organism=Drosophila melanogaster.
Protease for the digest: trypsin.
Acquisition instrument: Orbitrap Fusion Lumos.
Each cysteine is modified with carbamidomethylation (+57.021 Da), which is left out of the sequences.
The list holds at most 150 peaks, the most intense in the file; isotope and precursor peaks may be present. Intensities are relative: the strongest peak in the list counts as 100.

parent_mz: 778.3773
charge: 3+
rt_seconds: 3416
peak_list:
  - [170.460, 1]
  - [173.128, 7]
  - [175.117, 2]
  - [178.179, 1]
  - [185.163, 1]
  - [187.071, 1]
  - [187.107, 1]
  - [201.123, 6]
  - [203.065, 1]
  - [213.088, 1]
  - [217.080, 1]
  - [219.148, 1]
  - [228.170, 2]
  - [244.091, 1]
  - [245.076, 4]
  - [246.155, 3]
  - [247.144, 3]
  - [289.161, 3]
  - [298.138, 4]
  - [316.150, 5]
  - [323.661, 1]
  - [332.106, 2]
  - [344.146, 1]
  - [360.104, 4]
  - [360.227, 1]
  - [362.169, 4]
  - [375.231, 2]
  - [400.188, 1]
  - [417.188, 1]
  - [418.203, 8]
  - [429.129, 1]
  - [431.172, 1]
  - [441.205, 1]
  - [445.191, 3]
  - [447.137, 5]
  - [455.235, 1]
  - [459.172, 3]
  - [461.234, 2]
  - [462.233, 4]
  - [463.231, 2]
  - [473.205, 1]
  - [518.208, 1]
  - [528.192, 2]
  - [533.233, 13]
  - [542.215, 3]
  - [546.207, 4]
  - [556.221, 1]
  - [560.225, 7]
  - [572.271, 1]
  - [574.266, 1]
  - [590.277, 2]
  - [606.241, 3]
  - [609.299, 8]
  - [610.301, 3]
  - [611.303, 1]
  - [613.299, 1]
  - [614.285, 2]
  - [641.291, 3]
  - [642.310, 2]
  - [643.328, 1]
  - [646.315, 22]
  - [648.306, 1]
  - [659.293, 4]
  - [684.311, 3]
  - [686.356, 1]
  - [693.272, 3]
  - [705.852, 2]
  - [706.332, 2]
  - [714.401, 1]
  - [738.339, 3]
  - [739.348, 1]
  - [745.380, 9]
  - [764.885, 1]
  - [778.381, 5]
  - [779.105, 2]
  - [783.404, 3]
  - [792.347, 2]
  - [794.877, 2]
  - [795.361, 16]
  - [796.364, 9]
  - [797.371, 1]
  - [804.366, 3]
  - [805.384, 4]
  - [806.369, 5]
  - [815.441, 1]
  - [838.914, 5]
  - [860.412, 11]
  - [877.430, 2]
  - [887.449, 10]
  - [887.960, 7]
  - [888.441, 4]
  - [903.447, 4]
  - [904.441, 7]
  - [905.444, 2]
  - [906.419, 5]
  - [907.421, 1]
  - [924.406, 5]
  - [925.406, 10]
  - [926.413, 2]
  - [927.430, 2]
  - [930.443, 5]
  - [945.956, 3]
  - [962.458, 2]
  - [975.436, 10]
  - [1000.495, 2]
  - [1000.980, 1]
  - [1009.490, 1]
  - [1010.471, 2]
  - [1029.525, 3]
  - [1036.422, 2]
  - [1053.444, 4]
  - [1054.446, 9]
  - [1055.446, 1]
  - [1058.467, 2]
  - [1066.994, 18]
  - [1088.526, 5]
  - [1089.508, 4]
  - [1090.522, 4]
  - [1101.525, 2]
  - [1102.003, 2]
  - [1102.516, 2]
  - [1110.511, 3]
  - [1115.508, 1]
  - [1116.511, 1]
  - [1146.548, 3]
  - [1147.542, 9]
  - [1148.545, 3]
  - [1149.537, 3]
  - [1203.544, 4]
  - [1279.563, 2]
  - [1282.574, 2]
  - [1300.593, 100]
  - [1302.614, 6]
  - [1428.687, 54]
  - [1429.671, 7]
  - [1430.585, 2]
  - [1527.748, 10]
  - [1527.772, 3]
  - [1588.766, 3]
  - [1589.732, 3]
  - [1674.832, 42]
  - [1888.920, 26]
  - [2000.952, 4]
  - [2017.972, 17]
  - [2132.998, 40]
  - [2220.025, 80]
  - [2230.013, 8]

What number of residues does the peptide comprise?
20 residues long.

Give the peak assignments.
175.117 (y1), 289.161 (y2), 418.203 (y3), 533.233 (y4), 646.315 (y5), 323.661 (y5 2+), 745.380 (y6), 860.412 (y7), 975.436 (y8), 1088.526 (y9), 1203.544 (y10), 1300.593 (y11), 1428.687 (y12), 1527.772 (y13), 1674.832 (y14), 887.449 (y15 2+), 1888.920 (y16), 2017.972 (y17), 1009.490 (y17 2+), 2132.998 (y18), 1066.994 (y18 2+), 2220.025 (y19), 1110.511 (y19 2+), 201.123 (b2), 316.150 (b3), 445.191 (b4), 560.225 (b5), 659.293 (b6), 806.369 (b7), 1588.766 (b14), 794.877 (b14 2+), 400.188 (y3-H2O), 1282.574 (y11-H2O), 705.852 (y12-H2O 2+), 706.332 (y12-NH3 2+), 2000.952 (y17-NH3), 1000.495 (y17-H2O 2+), 1000.980 (y17-NH3 2+), 1101.525 (y19-H2O 2+), 1102.003 (y19-NH3 2+), 298.138 (b3-H2O), 542.215 (b5-H2O), 614.285 (b11-H2O 2+), 173.128 (a2), 203.065 (int SD), 213.088 (int PD), 217.080 (int DE-CO), 219.148 (int VF-CO), 228.170 (int VK), 244.091 (int EN), 245.076 (int DE), 247.144 (int VF), 332.106 (int SDE), 344.146 (int EDV), 360.104 (int DED), 362.169 (int DVF), 447.137 (int SDED), 459.172 (int DEDV), 556.221 (int PDLDD)

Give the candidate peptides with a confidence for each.
LSDEDVFVKPDLDDVIDENR
Conf.: 99%
Likely also present: AFVHWYVGEGMEEGEFSEAR (3+, m/z 777.34): 246.155 (y2), 462.233 (y4), 609.299 (y5), 738.339 (y6), 795.361 (y7), 903.447 (b7), 924.406 (y8), 1053.444 (y9), 1089.508 (b9)